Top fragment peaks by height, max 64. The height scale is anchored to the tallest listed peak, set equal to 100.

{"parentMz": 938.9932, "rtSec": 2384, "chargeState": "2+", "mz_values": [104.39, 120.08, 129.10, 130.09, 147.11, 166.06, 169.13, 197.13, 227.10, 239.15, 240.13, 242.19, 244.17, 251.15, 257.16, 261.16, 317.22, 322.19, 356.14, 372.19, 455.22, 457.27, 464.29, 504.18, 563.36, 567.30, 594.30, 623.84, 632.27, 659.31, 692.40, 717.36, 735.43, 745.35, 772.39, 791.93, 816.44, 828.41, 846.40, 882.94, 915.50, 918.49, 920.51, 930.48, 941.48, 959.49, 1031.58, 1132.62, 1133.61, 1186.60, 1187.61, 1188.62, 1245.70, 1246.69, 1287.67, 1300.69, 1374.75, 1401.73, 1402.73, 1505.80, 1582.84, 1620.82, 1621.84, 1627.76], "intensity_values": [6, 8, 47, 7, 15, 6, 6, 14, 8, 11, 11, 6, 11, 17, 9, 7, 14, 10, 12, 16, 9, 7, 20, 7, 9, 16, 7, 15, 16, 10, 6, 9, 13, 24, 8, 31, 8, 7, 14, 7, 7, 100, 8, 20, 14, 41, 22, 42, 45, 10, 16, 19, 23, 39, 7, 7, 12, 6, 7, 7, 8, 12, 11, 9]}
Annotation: [(147.11, "y1"), (317.22, "y3"), (464.29, "y4"), (563.36, "y5"), (692.40, "y6"), (918.49, "y8"), (1031.58, "y9"), (1132.62, "y10"), (1245.70, "y11"), (1374.75, "y12"), (1505.80, "y13"), (1620.82, "y14"), (257.16, "b2"), (372.19, "b3"), (632.27, "b5"), (745.35, "b6"), (846.40, "b7"), (959.49, "b8"), (129.10, "y1-H2O"), (130.09, "y1-NH3"), (242.19, "y2-H2O"), (239.15, "b2-H2O"), (240.13, "b2-NH3"), (941.48, "b8-H2O"), (717.36, "a6"), (930.48, "prec-NH3^2"), (227.10, "internal PE"), (356.14, "internal PEE"), (455.22, "internal PEEV"), (457.27, "internal EITI"), (504.18, "internal QDME"), (659.31, "internal PEEVFG"), (120.08, "imm(F)")]
Top hit: KQDMEITIPEEVFGIK 99%
Modifications: none; Formula: C84H137N19O27S; Calculated monoisotopic mass: 1875.9652 Da; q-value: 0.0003; Source protein: Na(+)-translocating NADH-quinone reductase subunit F (nqrF, F0RB60); Protein positions: 121-136; Species: Cellulophaga lytica; Neutral mass: 1875.972 Da

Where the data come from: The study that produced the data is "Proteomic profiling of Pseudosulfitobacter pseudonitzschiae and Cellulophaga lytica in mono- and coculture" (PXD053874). The study's record names Cellulophaga lytica and Pseudosulfitobacter pseudonitzschiae. Sample details: material: cells from agar colonies; medium: RMAR agar (1.2% agar). Digestion of the proteins employed trypsin. Spectra from Orbitrap Exploris 480, fragmentation method HCD.